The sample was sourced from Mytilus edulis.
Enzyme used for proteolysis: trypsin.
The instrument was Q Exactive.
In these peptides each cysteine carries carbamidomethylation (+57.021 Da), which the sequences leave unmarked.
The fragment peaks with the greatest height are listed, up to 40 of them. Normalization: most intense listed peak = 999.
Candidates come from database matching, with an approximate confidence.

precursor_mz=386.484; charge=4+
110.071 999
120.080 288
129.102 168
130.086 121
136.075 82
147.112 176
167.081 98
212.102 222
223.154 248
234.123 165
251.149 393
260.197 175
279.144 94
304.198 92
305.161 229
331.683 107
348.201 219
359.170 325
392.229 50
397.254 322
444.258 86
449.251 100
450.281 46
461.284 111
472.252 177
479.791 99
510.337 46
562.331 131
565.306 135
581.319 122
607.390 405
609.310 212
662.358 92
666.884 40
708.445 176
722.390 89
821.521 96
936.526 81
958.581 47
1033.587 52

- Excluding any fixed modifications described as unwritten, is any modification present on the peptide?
  Nope.

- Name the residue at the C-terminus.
  K, lysine.

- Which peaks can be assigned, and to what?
  147.112  y1 +K
260.197  y2 +I
397.254  y3 +H
510.337  y4 +I
607.390  y5 +P
304.198  y5^2
708.445  y6 +T
821.521  y7 +L
958.581  y8 +H
479.791  y8^2
666.884  y11^2 +NFL
472.252  b4
722.390  b6 +LH
936.526  b8 +LT
1033.587  b9 +P
129.102  y1-H2O
130.086  y1-NH3
444.258  a4
212.102  PN internal
223.154  LH-CO internal
251.149  LH internal
348.201  PIH internal
359.170  PNF internal
449.251  HLTP internal
461.284  PIHI internal
609.310  PNFLH internal
110.071  immonium H
120.080  immonium F

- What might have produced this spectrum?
  IPNFLHLTPIHIK (99%)

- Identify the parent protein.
  MRPS35 (MEDL_56066, A0A8S3UMS9), residues 124 to 136.